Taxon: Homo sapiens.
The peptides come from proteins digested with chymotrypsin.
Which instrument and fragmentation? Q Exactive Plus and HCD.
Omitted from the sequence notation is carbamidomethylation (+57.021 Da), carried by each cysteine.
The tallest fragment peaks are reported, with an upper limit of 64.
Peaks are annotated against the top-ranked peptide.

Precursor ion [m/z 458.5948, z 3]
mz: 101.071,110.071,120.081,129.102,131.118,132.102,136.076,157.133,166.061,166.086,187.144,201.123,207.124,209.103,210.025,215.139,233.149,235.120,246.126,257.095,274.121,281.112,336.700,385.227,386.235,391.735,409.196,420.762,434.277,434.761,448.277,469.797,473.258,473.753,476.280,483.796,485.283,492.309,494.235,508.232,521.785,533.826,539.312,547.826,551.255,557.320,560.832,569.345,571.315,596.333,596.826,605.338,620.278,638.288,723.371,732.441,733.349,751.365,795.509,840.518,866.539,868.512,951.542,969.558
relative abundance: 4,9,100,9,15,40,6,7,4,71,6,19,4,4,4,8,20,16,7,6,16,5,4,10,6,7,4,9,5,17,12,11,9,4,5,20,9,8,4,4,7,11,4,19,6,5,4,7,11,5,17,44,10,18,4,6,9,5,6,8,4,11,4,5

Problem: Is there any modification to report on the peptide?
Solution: Modifications to report: none.

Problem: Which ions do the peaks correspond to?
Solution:
  110.07 immonium H
  132.10 y1+
  215.14 y2-H2O+
  233.15 y2+
  246.13 a2+
  274.12 b2+
  473.26 b8++
  508.23 b4+
  521.79 b9++
  571.32 b10++
  795.51 y7+
  866.54 y8+

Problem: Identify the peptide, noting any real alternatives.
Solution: ICPHAPRIPVTL 0.99

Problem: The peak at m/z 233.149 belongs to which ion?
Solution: The annotation at m/z 233.149 is y2+, which stands for the last 2 residues (TL), charge 1+.

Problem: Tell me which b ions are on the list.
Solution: b2, b4, b8, b9 and b10.

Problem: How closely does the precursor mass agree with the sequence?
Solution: Compared with the calculated m/z (458.5956), the error amounts to -1.7 ppm.